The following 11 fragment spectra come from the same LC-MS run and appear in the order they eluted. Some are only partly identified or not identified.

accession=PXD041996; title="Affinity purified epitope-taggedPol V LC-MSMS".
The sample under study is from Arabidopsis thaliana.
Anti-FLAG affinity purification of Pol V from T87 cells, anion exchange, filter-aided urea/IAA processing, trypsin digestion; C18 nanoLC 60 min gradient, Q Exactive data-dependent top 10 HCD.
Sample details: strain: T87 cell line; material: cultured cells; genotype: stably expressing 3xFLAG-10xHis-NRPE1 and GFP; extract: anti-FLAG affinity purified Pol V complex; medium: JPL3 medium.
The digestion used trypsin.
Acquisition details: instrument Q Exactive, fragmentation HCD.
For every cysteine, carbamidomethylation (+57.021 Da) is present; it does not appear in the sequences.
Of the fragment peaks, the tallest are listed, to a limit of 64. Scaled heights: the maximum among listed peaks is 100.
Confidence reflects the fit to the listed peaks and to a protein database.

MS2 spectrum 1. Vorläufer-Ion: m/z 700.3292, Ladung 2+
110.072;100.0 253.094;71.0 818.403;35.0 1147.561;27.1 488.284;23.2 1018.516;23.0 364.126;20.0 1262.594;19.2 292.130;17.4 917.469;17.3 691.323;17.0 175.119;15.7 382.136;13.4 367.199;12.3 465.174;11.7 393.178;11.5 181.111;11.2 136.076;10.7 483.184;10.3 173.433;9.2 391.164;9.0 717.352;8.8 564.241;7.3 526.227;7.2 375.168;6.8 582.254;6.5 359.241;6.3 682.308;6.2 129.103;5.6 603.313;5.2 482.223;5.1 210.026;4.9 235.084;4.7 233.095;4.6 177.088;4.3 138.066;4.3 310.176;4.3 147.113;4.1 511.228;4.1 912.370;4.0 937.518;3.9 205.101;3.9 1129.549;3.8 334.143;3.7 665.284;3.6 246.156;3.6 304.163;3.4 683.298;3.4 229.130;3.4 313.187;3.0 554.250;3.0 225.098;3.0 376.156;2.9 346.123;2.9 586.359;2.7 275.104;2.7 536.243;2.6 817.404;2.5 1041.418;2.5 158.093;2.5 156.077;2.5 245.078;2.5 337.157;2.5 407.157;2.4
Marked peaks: y1 +R (175.119), y2 +A (246.156), y3 +I (359.241), y4 +E (488.284), y5 +D (603.313), y6 +N (717.352), y7 +T (818.403), y8 +V (917.469), y9 +T (1018.516), y10 +E (1147.561), y11 +D (1262.594), b2 +HD (253.094), b3 +E (382.136), b4 +T (483.184), b5 +V (582.254), b6 +T (683.298), b8 +ND (912.370), b9 +E (1041.418), y1-NH3 (158.093), y2-NH3 (229.130), y10-H2O (1129.549), b2-H2O (235.084), b3-H2O (364.126), b4-H2O (465.174), b5-H2O (564.241), b6-H2O (665.284), a2 (225.098), p-H2O^2 (691.323), internal-DE (245.078), internal-DET (346.123), imm H (110.072)
Plausible peptides:
* HDETVTNDEIAR: 0.99
Calculated mass: 1398.6375 Da; Precursor error: +4.5 ppm; Matched intensity: 72%

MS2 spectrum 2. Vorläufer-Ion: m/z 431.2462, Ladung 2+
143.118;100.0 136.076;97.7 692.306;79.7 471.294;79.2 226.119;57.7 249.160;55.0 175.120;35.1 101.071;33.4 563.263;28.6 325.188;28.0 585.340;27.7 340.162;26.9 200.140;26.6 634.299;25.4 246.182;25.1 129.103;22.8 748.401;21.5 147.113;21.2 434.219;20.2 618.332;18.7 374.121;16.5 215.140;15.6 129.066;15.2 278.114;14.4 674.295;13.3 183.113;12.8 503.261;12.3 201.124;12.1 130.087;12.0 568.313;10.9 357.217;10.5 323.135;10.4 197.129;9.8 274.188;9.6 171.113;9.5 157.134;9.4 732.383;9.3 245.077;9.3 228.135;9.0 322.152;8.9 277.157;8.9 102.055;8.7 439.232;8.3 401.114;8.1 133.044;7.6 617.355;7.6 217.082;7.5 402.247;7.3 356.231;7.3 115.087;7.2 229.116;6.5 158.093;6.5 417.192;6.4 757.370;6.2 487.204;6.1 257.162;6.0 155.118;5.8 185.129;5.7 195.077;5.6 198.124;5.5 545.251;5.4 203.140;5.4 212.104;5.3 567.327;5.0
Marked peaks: y1 +K (147.113), y2 +V (246.182), y4 +PQ (471.294), y5 +N (585.340), y6 +Y (748.401), b2 +IY (277.157), y1-H2O (129.103), y1-NH3 (130.087), y3-H2O (356.231), y3-NH3 (357.217), y5-NH3 (568.313), a2 (249.160), internal-PQV (325.188), internal-NPQ (340.162), internal-NPQV (439.232), imm Q (101.071), imm Y (136.076)
Plausible peptides:
* IYNPQVK: 0.99
Calculated mass: 860.4756 Da; Precursor error: +2.6 ppm; Matched intensity: 41%

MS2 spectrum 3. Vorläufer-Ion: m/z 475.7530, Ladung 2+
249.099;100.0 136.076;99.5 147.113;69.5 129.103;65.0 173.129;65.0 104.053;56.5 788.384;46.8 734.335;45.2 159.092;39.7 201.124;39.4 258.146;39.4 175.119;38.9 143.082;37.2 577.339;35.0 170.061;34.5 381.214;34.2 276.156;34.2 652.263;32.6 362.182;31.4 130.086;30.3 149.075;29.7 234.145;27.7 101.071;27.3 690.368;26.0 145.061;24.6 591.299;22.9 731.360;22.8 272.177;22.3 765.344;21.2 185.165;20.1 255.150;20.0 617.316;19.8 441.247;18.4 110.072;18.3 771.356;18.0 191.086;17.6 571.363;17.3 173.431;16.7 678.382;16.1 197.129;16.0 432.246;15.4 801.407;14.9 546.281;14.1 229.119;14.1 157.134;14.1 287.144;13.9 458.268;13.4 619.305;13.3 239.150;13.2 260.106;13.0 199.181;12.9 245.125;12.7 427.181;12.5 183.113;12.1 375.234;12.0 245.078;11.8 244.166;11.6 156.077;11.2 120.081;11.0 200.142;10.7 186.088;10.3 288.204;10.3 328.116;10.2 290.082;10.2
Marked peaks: y1 +K (147.113), y2 +S (234.145), y3 +F (381.214), y5 +PV (577.339), y6 +T (678.382), b2 +SG (145.061), y1-H2O (129.103), y1-NH3 (130.086), a3 (245.125), imm Q (101.071), imm F (120.081)
Plausible peptides:
* SGQTPVFSK: 0.99
Calculated mass: 949.4869 Da; Precursor error: +4.8 ppm; Matched intensity: 21%

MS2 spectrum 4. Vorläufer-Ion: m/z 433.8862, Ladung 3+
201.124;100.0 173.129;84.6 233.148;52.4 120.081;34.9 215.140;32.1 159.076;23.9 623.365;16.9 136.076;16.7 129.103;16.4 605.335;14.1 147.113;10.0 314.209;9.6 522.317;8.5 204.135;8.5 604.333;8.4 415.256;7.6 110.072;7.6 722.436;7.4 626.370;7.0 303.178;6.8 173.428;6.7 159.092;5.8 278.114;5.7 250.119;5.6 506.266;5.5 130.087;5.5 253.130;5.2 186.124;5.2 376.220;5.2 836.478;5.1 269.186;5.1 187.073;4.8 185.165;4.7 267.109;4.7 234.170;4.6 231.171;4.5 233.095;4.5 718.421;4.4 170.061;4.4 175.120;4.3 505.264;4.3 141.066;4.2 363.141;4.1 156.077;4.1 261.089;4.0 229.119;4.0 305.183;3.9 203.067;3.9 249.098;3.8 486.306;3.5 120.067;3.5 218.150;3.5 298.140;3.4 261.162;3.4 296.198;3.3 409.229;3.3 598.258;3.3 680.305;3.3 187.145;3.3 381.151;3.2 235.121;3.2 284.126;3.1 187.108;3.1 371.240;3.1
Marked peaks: y1 +H (156.077), y2 +P (253.130), y3 +R (409.229), y4 +L (522.317), y5 +T (623.365), y6 +V (722.436), y7 +N (836.478), b2 +DA (187.073), y2-H2O (235.121), y5-H2O^2 (303.178), a2 (159.076), imm H (110.072), imm Y (136.076)
Plausible peptides:
* DANYNVTLRPH: 0.98
Calculated mass: 1298.6367 Da; Precursor error: +0.0 ppm; Matched intensity: 17%

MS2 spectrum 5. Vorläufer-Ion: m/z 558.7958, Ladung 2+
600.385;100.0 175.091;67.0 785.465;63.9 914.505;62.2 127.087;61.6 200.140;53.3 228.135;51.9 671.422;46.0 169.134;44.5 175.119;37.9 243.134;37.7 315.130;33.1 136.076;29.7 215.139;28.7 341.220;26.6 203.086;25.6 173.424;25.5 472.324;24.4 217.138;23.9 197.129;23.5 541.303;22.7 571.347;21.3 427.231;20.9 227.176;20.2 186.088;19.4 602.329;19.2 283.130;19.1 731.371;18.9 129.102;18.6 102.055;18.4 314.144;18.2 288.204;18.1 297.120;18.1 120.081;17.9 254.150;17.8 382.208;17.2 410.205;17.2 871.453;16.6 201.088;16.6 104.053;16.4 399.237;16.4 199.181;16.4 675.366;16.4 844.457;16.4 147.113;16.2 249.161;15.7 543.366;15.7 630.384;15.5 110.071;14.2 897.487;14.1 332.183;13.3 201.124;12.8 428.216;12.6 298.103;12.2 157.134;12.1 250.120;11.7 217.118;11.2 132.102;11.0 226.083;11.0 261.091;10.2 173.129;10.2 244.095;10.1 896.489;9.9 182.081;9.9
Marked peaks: y1 +R (175.119), y2 +I (288.204), y4 +AL (472.324), y5 +A (543.366), y6 +G (600.385), y7 +A (671.422), y8 +N (785.465), y9 +E (914.505), b2 +AM (203.086), y9-H2O (896.489), y9-NH3 (897.487), a2 (175.091), internal-ENA-H2O (297.120), internal-ENA (315.130), imm E (102.055), imm M (104.053)
Plausible peptides:
* AMENAGAALIR: 0.99
Calculated mass: 1115.5757 Da; Precursor error: +1.2 ppm; Matched intensity: 37%

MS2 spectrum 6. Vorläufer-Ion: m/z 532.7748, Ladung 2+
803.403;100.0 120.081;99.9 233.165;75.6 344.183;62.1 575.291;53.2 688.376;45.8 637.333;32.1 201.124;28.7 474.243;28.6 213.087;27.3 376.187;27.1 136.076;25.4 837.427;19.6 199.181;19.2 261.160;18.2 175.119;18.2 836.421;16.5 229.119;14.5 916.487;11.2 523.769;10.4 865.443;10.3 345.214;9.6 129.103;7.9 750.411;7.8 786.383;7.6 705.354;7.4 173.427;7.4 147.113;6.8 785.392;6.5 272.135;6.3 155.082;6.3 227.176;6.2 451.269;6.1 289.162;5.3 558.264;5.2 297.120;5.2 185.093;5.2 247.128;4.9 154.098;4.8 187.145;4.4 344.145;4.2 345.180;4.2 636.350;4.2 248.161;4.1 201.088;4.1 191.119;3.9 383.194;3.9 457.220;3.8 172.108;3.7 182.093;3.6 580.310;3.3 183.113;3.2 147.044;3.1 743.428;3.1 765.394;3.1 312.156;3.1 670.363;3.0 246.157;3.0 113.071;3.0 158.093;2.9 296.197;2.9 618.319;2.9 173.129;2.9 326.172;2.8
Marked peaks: y1 +R (175.119), y3 +YL (451.269), y4 +E (580.310), y5 +G (637.333), y6 +I (750.411), y7 +D (865.443), y1-NH3 (158.093), b2-H2O (182.093), b3-H2O (297.120), a2 (172.108), p-H2O^2 (523.769), imm Y (136.076)
Plausible peptides:
* QADIGEYLR: 0.90
Calculated mass: 1063.5298 Da; Precursor error: +4.9 ppm; Matched intensity: 14%

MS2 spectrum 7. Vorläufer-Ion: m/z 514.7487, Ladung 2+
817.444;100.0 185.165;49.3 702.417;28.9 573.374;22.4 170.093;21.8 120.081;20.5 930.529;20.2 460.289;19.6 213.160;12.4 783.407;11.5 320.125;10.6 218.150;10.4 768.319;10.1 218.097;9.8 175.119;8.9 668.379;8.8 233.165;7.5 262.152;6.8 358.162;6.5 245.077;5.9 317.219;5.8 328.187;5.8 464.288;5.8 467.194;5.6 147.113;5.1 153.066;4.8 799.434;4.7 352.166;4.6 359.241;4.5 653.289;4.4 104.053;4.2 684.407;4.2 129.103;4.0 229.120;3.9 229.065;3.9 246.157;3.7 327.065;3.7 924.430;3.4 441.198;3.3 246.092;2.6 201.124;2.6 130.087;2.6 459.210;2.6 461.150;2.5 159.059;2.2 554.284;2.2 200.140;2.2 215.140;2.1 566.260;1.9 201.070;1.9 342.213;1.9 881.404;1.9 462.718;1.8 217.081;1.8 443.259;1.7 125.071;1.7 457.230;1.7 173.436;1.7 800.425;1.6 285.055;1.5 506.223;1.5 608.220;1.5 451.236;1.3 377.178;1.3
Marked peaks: y1 +K (147.113), y2 +A (218.150), y3 +V (317.219), y4 +F (464.288), y6 +GF (668.379), y7 +D (783.407), b2 +NM (246.092), y1-H2O (129.103), y1-NH3 (130.087), y2-H2O (200.140), y2-NH3 (201.124), b2-NH3 (229.065), a2 (218.097), imm M (104.053), imm F (120.081)
Plausible peptides:
* NMDGFFVAK: 0.95
Calculated mass: 1027.4797 Da; Precursor error: +3.1 ppm; Matched intensity: 19%

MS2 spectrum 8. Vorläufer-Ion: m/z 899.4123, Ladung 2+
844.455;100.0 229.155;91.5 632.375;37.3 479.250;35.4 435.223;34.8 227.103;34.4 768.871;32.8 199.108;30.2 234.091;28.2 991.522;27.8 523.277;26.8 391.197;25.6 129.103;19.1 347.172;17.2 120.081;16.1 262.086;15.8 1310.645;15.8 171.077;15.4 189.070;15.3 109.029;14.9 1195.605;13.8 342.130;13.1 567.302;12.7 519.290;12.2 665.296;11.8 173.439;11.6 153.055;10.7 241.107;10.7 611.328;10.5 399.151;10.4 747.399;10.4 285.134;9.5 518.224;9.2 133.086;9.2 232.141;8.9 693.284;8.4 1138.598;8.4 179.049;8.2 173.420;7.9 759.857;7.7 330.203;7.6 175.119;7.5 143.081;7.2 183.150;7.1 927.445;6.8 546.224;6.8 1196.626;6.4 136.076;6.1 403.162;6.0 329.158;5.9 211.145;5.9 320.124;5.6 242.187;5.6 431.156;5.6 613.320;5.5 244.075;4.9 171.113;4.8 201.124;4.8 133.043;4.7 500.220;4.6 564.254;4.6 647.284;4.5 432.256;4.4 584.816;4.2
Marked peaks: y1 +R (175.119), y2 +G (232.141), y4 +TV (432.256), y5 +S (519.290), y6 +L (632.375), y7 +D (747.399), y8 +P (844.455), y9 +F (991.522), y10 +F (1138.598), y11 +G (1195.605), y12 +N(+0.98) (1310.645), y14^2 +PE (768.871), b2 +CT (262.086), b2-H2O (244.075), a1 (133.043), a2 (234.091), internal-N(+0.98)GF (320.124), internal-PEN(+0.98) (342.130), internal-PEN(+0.98)G (399.151), internal-PEN(+0.98)GF (546.224), internal-PDLSTV (613.320), imm F (120.081)
Plausible peptides:
* CTPEN(+0.98)GFFPDLSTVGR: 0.99
Calculated mass: 1796.8040 Da; Precursor error: +3.4 ppm; Matched intensity: 40%; From protein: LL-diaminopimelate aminotransferase, chloroplastic (DAP, Q93ZN9); Location: 218-233

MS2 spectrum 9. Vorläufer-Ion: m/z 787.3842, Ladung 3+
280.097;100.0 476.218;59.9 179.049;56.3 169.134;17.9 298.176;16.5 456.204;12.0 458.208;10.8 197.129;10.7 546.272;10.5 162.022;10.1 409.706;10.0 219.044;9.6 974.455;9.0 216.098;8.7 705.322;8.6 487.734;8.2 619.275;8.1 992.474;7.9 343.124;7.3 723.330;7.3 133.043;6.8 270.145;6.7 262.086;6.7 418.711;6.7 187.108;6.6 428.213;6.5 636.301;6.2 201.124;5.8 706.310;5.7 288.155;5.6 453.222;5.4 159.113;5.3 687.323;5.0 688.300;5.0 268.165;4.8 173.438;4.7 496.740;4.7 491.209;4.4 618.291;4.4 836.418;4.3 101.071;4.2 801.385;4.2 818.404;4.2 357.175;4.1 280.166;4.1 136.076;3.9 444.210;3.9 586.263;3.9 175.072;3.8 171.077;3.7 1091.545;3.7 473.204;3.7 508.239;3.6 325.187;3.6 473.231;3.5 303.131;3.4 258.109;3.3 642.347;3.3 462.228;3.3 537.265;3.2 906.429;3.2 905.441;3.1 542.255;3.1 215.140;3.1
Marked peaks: y1 +C (179.049), y2 +T (280.097), y4 +PV (476.218), b2 +QS (216.098), b3 +S (303.131), b5 +GL (473.231), b6 +Y (636.301), b7 +S (723.330), b8 +L (836.418), y2-H2O (262.086), y4-H2O (458.208), y5-H2O (586.263), b4-NH3 (343.124), b5-NH3 (456.204), b6-H2O (618.291), b6-NH3 (619.275), b7-H2O (705.322), b7-NH3 (706.310), b8-H2O (818.404), b9-H2O (905.441), b9-NH3 (906.429), b10-H2O (992.474), b11-H2O (1091.545), a1 (101.071), internal-SV-CO (159.113), internal-PV-CO (169.134), internal-SS (175.072), internal-SV (187.108), internal-PV (197.129), internal-SL (201.124), internal-SLS-H2O (270.145), internal-PVT-H2O (280.166), internal-SLS (288.155), internal-PVT (298.176), internal-QPV (325.187), imm C(cam) (133.043), imm Y (136.076)
Plausible peptides:
* QSSGLYSLSSVVSVTSSSQPVTC: 0.90
Calculated mass: 2359.1213 Da; Precursor error: +4.0 ppm; Matched intensity: 75%

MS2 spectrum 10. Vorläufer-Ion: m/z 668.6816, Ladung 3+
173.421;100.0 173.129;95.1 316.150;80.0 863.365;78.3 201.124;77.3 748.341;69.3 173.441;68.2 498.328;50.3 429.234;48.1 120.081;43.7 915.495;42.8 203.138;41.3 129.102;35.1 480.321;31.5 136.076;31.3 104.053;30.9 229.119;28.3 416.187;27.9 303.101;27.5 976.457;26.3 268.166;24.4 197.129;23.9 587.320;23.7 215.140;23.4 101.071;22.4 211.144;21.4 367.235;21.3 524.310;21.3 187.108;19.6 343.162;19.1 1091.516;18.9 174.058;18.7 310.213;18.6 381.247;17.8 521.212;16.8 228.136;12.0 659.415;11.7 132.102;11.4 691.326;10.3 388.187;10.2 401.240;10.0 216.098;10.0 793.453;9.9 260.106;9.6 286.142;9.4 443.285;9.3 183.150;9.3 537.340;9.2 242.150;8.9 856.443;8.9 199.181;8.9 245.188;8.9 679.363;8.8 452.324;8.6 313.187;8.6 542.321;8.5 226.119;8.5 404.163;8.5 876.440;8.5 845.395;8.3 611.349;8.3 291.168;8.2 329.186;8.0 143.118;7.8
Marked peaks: y4 (521.212), y6 +GL (691.326), y7 +G (748.341), y8 +N(+0.98) (863.365), y9 +I (976.457), b2 +LP (211.144), b3 +G (268.166), b6 +YGV (587.320), b9 +ITN (915.495), a2 (183.150), internal-GGL (228.136), internal-IN(+0.98)G (286.142), internal-IN(+0.98)GG (343.162), imm Y (136.076)
Plausible peptides:
* LPGYGVITNIIN(+0.98)GGLECGR: 0.75
* anything else: 0.25

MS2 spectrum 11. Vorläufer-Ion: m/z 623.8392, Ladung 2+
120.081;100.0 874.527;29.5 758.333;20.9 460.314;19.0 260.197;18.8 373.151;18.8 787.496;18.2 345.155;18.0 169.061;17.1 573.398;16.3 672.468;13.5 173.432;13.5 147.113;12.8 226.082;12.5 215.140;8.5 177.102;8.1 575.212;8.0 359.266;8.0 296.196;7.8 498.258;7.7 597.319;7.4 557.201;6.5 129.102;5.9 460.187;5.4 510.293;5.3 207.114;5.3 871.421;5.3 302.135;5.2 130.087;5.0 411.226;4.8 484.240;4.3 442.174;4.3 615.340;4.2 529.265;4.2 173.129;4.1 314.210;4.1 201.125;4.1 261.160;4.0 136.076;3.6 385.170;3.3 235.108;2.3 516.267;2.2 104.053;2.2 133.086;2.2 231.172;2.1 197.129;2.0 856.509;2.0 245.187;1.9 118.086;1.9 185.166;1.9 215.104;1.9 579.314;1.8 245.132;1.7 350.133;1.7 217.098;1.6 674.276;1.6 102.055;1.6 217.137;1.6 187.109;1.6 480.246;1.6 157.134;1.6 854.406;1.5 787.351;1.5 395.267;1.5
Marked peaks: y1 +K (147.113), y2 +L (260.197), y3 +V (359.266), y4 +T (460.314), y5 +I (573.398), y6 +V (672.468), y7 +D (787.496), y8 +S (874.527), b2 +AN(-17.03) (169.061), b3 +G (226.082), b4 +F (373.151), b5 +S (460.187), b6 +D (575.212), b7 +V (674.276), y1-H2O (129.102), y1-NH3 (130.087), y8-H2O (856.509), y11-H2O^2 (579.314), b5-H2O (442.174), b6-H2O (557.201), a4 (345.155), internal-TV-CO (173.129), internal-DV-CO (187.109), internal-IT-H2O (197.129), internal-TV (201.125), internal-FS-CO (207.114), internal-DV (215.104), internal-IT (215.140), internal-FS-H2O (217.098), internal-FS (235.108), internal-VIT-H2O (296.196), internal-SDV (302.135), internal-VIT (314.210), internal-FSD (350.133), imm F (120.081)
Plausible peptides:
* AN(-17.03)GFSDVITVLK: 0.75
* anything else: 0.25